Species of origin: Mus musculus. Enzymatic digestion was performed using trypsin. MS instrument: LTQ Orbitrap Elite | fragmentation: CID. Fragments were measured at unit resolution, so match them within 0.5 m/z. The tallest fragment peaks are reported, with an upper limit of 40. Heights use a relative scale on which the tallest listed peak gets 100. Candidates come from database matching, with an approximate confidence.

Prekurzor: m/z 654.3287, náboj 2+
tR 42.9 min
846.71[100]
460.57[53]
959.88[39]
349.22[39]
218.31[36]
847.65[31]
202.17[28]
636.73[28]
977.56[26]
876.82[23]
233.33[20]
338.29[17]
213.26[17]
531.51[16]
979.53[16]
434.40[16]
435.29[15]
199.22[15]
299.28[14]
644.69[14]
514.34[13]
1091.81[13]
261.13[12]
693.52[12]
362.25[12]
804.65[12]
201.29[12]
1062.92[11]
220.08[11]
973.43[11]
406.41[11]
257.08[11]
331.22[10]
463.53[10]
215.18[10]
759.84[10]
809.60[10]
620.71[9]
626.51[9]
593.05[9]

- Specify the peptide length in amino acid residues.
  Number of residues: 12.

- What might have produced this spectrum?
  * SNM[Oxidation]ISDLAELAK: firm

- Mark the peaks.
  y2-NH3 = 201.29, b2 = 202.17, y2 = 218.31, b3-H2O or y3 = 331.22, b3 = 349.22, a4 = 434.40, y4 = 460.57, y5 = 531.51, y6-H2O = 626.51, y6 = 644.69, y7 = 759.84, y8 = 846.71, y8 iso1 = 847.65, y9 = 959.88, b9 = 977.56

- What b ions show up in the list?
  b2, b3 and b9.

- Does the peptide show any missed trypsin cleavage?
  No missed cleavages.